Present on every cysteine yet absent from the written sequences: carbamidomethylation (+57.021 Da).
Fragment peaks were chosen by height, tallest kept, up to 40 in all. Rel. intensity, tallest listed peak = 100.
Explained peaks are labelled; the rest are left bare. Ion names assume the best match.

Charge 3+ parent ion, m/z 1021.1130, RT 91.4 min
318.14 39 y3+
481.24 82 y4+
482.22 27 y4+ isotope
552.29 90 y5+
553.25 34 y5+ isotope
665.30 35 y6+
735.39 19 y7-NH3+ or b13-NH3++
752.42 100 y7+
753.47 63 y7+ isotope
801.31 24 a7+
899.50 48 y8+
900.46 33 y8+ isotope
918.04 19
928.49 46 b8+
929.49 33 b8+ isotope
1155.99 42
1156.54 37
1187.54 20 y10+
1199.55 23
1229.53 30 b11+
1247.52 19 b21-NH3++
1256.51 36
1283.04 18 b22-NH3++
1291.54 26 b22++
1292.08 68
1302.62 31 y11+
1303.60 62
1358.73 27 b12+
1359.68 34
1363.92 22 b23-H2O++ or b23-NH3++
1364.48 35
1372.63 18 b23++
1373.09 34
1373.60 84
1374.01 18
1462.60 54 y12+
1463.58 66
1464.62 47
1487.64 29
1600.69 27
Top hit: IEEAKEEVDDAEQLCDCQFSLAYGNK
Est. probability: 90%
Modifications: only the fixed ones; Molecular formula: C128H197N33O50S2; Error: -5.1 ppm; Bonds covered: 12 of 25; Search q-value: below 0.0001; Species: Prymnesium parvum; Order not fixed by the main ion series: I1-V8, D9-A11, Q13-L14, C17-Q18, G24-K26

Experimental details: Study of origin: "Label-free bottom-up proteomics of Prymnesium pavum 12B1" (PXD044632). Taxonomy: Prymnesium parvum. Sample details: strain: 12B1; material: lyophilized cell pellet; extract: tryptic peptides (urea/SDS lysate). Enzyme used for proteolysis: trypsin. The fragmentation method was CID, and the measurements were made on Orbitrap Fusion. Fragment tolerance: 0.5 m/z.